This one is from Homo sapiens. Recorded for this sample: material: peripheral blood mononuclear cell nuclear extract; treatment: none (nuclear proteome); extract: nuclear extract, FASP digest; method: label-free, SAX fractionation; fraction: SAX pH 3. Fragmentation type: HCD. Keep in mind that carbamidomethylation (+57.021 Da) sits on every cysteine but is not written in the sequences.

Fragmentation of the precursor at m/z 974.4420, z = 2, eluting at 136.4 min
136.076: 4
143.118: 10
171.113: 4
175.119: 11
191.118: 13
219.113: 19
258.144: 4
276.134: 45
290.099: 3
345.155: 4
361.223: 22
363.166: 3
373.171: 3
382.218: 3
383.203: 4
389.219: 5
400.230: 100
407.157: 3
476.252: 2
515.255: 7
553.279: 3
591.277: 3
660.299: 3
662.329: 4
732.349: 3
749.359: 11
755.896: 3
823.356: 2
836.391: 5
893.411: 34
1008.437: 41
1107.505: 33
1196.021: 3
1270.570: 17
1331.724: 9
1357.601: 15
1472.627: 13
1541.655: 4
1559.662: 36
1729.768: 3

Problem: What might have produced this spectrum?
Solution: AFGISDSYVDGSSFDPQR
Probability: 99%
Runners-up: nothing close

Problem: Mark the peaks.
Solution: y(3)+ (400.23) | b(3)+ (276.13) | y(9)+ (1008.44) | y(14)+ (1559.66) | y(8)+ (893.41) | y(10)+ (1107.51) | a(4)+ (361.22) | b(2)+ (219.11) | y(11)+ (1270.57) | y(12)+ (1357.60) | y(13)+ (1472.63) | a(2)+ (191.12) | y(6)+ (749.36) | y(1)+ (175.12) | int(GI-CO) (143.12) | y(4)+ (515.26) | y(7)+ (836.39) | b(4)+ (389.22) | int(GIS) (258.14) | y(3)-NH3+ (383.20) | y(14)-H2O+ (1541.66) | y(5)+ (662.33) | imm. Y (136.08) | int(GI) (171.11) | y(16)+ (1729.77) | b(6)+ (591.28) | int(SDS) (290.10) | b(7)-H2O+ (660.30) | y(3)-H2O+ (382.22) | int(GISD) (373.17) | b(5)+ (476.25) | b(8)-H2O+ (823.36)

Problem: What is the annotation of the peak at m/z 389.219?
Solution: m/z 389.219, ion b(4)+, the first 4 residues (AFGI), charge 1+.